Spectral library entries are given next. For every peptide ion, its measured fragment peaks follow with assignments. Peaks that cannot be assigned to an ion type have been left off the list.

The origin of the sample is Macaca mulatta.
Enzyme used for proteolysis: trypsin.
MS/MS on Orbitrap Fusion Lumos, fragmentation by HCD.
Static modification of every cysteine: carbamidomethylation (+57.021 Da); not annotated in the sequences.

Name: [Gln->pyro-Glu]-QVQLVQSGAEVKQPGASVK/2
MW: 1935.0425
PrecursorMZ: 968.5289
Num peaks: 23
211.107 5 b2
228.135 4 int(VQ)
339.167 100 b3
424.256 13 a4
452.251 58 b4
551.321 29 b5
558.326 48 y6
668.371 5 y7-H2O
669.358 15 y7-NH3
684.868 6 y14-NH3^2
686.386 8 y7
766.408 7 b7
814.480 14 y8
913.547 9 y9
1042.589 10 y10
1113.630 6 y11
1170.644 21 y12
1257.681 33 y13
1367.710 5 y14-H2O
1368.721 16 y14-NH3
1378.733 9 b13
1385.736 29 y14
1484.798 13 y15
How sure: 99%